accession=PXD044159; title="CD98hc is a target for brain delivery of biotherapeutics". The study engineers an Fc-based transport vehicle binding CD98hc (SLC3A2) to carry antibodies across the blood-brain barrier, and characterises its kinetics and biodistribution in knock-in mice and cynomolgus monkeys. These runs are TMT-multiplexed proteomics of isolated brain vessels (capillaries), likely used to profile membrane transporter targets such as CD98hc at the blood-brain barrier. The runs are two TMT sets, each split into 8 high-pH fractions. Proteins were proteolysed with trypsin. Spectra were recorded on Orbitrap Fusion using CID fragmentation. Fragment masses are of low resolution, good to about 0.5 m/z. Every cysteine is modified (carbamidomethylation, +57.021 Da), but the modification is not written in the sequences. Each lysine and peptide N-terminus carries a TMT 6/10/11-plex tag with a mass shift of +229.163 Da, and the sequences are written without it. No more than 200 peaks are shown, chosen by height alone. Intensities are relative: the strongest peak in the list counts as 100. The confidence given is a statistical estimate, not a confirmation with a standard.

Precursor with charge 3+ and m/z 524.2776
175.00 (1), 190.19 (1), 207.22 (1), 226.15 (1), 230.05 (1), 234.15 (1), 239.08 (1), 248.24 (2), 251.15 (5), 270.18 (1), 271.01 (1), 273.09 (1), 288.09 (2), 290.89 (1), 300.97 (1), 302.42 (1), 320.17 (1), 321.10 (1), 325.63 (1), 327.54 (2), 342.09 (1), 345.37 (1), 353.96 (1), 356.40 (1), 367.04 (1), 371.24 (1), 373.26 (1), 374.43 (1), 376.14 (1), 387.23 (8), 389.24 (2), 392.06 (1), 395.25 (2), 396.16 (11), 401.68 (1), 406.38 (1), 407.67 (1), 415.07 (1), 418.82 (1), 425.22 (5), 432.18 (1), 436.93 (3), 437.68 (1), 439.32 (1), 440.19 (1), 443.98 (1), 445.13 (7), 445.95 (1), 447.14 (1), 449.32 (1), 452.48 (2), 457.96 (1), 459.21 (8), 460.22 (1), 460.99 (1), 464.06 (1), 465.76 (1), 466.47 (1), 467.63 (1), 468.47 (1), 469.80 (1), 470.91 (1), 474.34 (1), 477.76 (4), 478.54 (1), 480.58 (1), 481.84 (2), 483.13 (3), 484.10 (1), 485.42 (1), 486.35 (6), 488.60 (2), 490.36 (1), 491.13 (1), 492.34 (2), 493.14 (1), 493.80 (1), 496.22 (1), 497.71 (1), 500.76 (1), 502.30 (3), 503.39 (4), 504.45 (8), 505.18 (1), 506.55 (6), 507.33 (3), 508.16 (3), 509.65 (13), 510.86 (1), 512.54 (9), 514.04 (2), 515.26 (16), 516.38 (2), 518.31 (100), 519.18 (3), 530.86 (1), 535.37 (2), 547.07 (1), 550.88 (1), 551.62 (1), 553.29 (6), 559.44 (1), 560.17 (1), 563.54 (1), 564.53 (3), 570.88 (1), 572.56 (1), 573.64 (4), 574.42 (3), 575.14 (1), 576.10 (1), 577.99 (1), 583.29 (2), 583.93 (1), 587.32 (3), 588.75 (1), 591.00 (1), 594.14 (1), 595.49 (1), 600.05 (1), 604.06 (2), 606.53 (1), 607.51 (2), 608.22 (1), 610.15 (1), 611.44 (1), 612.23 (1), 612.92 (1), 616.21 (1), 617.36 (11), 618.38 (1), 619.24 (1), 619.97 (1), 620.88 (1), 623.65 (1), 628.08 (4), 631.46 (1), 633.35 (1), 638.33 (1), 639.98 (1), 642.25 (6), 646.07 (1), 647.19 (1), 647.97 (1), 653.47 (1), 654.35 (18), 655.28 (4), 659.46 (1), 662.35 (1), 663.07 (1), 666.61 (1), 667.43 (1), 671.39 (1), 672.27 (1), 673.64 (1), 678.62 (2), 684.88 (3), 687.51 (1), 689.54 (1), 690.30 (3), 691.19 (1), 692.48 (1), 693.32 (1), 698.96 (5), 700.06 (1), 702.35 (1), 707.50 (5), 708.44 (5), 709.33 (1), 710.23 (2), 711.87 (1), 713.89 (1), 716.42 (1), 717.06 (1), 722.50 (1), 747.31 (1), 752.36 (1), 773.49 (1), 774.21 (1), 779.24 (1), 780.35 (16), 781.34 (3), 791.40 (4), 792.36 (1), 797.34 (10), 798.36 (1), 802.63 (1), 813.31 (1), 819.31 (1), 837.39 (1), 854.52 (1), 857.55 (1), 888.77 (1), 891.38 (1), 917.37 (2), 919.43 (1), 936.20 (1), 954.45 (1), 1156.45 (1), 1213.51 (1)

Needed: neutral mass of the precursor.
1569.811 Da = 3 × (m/z − 1.00728).

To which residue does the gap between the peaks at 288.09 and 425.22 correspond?
The gap comes to 137.13. The residue that fits is histidine (H), residue mass 137.06.

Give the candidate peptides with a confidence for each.
QGAMYHTQHLR
Match confidence: 99%

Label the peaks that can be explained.
288.09  y2
396.16  y6++
425.22  y3
459.21  b6++
477.76  y7++
486.35  b3
509.65  b7++
518.31  precursor-H2O+++
553.29  y4
607.51  y10++
617.36  b4
618.38  b4 iso1
642.25  b9++
654.35  y5
655.28  y5 iso1
698.96  b10++
780.35  b5
781.34  b5 iso1
791.40  y6
792.36  y6 iso1

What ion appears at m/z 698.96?
The peak at m/z 698.96 is the ion b10++, which here means the first 10 residues (QGAMYHTQHL), charge 2+.